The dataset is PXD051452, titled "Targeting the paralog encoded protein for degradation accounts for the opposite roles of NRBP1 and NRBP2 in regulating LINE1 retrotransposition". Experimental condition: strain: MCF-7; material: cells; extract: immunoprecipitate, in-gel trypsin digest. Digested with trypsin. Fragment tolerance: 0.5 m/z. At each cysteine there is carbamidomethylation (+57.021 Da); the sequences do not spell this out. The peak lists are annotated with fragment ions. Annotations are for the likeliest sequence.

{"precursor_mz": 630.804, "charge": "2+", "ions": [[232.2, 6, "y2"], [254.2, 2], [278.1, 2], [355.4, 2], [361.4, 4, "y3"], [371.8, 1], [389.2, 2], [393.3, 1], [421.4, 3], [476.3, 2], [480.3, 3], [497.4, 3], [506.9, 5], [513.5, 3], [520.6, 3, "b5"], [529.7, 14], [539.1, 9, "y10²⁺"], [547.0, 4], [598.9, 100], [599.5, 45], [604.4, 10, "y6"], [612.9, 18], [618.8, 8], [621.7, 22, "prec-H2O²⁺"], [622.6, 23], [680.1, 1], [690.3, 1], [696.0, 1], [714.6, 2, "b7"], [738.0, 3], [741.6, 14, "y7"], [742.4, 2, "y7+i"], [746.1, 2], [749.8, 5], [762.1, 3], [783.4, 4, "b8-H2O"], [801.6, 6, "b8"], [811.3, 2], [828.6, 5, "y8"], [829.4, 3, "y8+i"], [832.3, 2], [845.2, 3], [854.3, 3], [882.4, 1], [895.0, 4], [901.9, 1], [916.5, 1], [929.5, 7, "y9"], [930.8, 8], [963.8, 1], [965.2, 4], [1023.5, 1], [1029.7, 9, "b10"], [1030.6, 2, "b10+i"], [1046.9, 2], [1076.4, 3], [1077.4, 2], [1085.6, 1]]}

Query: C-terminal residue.
Arginine (R).

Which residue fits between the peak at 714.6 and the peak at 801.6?
Spacing 87.0 -> serine (S), residue mass 87.0.

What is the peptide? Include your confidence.
1) ALM(ox)TSHGSVEGR | 99%